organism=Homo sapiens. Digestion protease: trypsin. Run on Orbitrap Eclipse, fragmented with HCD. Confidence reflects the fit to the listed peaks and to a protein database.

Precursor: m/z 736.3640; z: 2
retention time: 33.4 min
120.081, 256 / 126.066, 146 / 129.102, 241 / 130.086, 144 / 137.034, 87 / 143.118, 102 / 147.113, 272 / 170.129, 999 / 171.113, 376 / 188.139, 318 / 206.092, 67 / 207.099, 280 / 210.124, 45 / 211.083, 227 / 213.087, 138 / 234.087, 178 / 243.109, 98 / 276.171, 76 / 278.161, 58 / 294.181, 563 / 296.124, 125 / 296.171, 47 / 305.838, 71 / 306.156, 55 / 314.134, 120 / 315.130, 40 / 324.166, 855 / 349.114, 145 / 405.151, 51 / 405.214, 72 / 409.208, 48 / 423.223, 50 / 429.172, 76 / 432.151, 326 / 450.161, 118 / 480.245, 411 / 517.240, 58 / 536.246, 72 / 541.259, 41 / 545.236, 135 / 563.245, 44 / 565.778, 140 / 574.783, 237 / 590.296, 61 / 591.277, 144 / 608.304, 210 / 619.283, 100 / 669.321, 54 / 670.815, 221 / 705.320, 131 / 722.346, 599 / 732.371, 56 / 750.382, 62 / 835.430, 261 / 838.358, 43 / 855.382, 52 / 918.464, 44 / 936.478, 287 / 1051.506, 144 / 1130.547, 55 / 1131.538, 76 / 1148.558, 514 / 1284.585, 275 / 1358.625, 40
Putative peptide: LGH(+15.99)PDTLNQGEFK (prob. 90%)
Mods: oxidation on H3; Monoisotopic mass: 1470.7103 Da; Precursor error: +2.1 ppm; Backbone bonds with an ion: 12 of 12; Order not fixed by the main ion series: none
Assignments:
120.081 imm. F
129.102 y1-H2O
130.086 y1-NH3
143.118 a2
147.113 y1
171.113 b2
211.083 int. GH(+15.99)
213.087 int. PD
243.109 int. NQ
276.171 y2-H2O
294.181 y2
296.124 int. PDT-H2O
296.171 a3
306.156 b3-H2O
314.134 int. PDT
315.130 int. QGE
324.166 b3
405.214 y3-H2O
423.223 y3
429.172 int. NQGE
480.245 y4
536.246 b5
541.259 int. PDTLN
565.778 y10-H2O 2+
574.783 y10 2+
590.296 y5-H2O
591.277 y5-NH3
608.304 y5
619.283 b6-H2O
669.321 int. PDTLNQ
670.815 y12-H2O 2+
705.320 y6-NH3
722.346 y6
732.371 b7-H2O
750.382 b7
835.430 y7
918.464 y8-H2O
936.478 y8
1051.506 y9
1130.547 y10-H2O
1131.538 y10-NH3
1148.558 y10
1284.585 y11-NH3
1358.625 y12